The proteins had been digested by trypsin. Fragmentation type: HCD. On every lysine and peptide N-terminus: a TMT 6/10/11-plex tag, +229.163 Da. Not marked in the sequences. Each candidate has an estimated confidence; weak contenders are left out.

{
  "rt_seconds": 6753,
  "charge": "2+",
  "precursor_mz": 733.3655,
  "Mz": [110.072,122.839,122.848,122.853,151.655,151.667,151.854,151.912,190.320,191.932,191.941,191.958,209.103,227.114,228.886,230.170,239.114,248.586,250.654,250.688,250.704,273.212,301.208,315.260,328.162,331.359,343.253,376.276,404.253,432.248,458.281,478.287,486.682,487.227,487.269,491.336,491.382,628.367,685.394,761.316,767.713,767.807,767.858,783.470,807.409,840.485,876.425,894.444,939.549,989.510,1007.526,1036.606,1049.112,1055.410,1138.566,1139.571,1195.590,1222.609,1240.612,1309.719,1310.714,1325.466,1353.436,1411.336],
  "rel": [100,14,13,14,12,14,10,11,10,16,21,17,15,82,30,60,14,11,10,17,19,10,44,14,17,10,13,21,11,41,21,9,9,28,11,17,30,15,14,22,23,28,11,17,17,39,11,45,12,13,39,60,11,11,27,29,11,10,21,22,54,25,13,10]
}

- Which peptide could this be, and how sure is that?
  {"LDYGESLMTHA": 0.99}

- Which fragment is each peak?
  m/z 227.114: y2+
m/z 328.162: y3+
m/z 343.253: b1+
m/z 458.281: b2+
m/z 807.409: b5+
m/z 894.444: b6+
m/z 1007.526: b7+
m/z 1138.566: b8+
m/z 209.103: y2-H2O+
m/z 876.425: b6-H2O+
m/z 989.510: b7-H2O+
m/z 315.260: a1+
m/z 110.072: imm(H)
m/z 230.170: intact tag
m/z 1139.571: b8+ isotope